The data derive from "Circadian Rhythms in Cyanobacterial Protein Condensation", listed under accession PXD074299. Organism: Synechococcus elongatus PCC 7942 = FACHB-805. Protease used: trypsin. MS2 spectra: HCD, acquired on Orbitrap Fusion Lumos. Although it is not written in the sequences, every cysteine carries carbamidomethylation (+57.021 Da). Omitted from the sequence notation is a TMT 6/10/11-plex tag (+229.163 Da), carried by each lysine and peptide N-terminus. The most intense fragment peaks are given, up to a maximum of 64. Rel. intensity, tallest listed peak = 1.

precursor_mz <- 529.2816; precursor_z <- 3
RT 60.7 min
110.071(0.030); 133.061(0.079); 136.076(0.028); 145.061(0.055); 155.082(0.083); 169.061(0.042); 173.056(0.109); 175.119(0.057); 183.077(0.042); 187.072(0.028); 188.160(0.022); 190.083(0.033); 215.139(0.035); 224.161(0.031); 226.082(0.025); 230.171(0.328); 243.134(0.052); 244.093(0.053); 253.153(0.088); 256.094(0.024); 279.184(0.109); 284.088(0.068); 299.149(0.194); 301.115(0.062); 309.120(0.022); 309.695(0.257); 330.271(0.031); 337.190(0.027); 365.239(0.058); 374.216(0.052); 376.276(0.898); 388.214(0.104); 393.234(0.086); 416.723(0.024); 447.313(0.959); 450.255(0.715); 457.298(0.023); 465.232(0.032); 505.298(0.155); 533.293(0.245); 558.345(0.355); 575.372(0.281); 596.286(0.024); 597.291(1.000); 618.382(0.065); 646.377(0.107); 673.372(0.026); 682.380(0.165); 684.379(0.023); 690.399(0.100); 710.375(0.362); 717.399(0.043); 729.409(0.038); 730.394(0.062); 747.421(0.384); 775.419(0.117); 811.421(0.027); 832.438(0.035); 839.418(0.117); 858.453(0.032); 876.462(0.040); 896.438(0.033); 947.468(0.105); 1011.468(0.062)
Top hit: YGM(+15.99)LEGDQAK (prob. 99%)
Modified residues: oxidation on M3 | Calculated monoisotopic mass: 1584.8223 Da | Error: +0.4 ppm | Backbone bonds with an ion: 9 of 9 | Species: Synechococcus elongatus | Precursor neutral mass: 1584.823 Da | Order not shown by the fragments: none
Assigned peaks: Y immonium = 136.076, internal GD-CO = 145.061, internal EG-H2O = 169.061, internal GD = 173.056, internal EG = 187.072, internal LE-CO = 215.139, y2(2+) = 224.161, tag ion = 230.171, internal LE = 243.134, internal DQ = 244.093, internal GDQ = 301.115, y4-NH3(2+) = 337.190, a1 = 365.239, y5(2+) = 374.216, y1 = 376.276, b1 = 393.234, y2 = 447.313, b2 = 450.255, b3-CH4SO = 533.293, y3-NH3 = 558.345, y3 = 575.372, b3 = 597.291, b4-CH4SO = 646.377, y4-NH3 = 673.372, a4 = 682.380, y4 = 690.399, b4 = 710.375, y5-H2O = 729.409, y5-NH3 = 730.394, y5 = 747.421, b5-CH4SO = 775.419, a5 = 811.421, b6-CH4SO = 832.438, b5 = 839.418, y6-H2O = 858.453, y6 = 876.462, b6 = 896.438, b7-CH4SO = 947.468, b7 = 1011.468